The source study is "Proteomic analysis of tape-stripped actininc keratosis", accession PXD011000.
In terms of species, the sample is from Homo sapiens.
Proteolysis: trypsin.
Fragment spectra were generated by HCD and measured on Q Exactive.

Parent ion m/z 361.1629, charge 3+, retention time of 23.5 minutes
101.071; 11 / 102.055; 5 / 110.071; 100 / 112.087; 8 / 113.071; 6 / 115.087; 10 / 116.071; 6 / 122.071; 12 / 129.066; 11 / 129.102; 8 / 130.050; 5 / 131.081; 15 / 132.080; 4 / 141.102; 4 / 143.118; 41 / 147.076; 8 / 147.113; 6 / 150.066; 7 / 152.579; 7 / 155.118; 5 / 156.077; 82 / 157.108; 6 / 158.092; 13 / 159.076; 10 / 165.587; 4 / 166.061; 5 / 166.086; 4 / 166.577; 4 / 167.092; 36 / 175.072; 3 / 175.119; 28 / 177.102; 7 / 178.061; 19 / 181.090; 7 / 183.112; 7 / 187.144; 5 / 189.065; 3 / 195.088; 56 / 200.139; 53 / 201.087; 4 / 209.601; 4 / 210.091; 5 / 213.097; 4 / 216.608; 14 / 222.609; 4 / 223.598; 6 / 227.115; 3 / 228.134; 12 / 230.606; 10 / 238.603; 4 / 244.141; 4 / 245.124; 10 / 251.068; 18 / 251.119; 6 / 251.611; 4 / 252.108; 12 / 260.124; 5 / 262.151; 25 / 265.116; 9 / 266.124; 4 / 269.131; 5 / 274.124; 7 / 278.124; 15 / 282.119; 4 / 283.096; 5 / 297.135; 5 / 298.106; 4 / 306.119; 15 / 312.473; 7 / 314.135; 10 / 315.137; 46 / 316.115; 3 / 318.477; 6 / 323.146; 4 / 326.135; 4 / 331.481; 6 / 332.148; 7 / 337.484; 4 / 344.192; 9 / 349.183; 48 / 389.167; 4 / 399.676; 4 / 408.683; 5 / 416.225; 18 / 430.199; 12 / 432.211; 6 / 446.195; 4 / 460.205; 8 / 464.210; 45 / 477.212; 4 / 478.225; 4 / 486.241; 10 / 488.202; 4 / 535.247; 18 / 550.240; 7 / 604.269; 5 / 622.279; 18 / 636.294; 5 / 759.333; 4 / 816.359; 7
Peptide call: AGHGHSADSSR
Probability: 99%
Molecular formula: C41H64N18O17 | Mass error: -2.6 ppm | Explained intensity: 38% | Backbone bonds with an ion: 10 of 10 | Protein: Filaggrin (FLG, P20930) | Residues the ladder does not order: none
Peak assignments:
175.119 y1 +R
262.151 y2 +S
349.183 y3 +S
464.210 y4 +D
535.247 y5 +A
622.279 y6 +S
759.333 y7 +H
816.359 y8 +G
408.683 y8²⁺
477.212 y9²⁺ +H
318.477 y9³⁺
337.484 y10³⁺ +G
129.066 b2 +AG
266.124 b3 +H
323.146 b4 +G
460.205 b5 +H
230.606 b5²⁺
274.124 b6²⁺ +S
157.108 y1-H2O
158.092 y1-NH3
244.141 y2-H2O
245.124 y2-NH3
446.195 y4-H2O
604.269 y6-H2O
399.676 y8-H2O²⁺
265.116 b6-H2O²⁺
101.071 a2
432.211 a5
252.108 int(GHG)
282.119 int(GHS)
332.148 int(HGH)
389.167 int(GHGH)
110.071 Imm-H
112.087 Imm-R-NH3